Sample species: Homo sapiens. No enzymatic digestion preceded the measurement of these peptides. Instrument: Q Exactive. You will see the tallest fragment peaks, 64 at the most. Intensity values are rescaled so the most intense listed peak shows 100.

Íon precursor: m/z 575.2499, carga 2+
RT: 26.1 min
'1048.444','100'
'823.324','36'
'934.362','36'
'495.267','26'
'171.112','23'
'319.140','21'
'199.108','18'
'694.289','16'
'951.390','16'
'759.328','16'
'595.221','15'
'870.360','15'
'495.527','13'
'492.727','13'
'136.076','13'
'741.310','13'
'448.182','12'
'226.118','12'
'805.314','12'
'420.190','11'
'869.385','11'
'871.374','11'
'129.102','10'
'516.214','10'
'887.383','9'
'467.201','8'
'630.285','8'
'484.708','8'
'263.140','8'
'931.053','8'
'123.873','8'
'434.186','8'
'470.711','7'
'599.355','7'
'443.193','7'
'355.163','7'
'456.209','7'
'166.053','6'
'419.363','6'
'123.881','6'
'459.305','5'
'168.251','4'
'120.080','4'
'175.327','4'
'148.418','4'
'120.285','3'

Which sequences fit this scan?
TPQEVM[Oxidation]EHY
Estimated confidence: 99%

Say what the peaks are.
136.076 -> imm Y, 171.112 -> a_2, 199.108 -> b_2, 226.118 -> internal PQ, 319.140 -> y_2, 355.163 -> internal PQE, 448.182 -> y_3, 456.209 -> b_4, 484.708 -> b_8(2+), 516.214 -> y_8-17(2+), 595.221 -> y_4, 630.285 -> y_5-64, 694.289 -> y_5, 759.328 -> y_6-64, 805.314 -> y_6-18, 823.324 -> y_6, 934.362 -> y_7-17, 951.390 -> y_7, 1048.444 -> y_8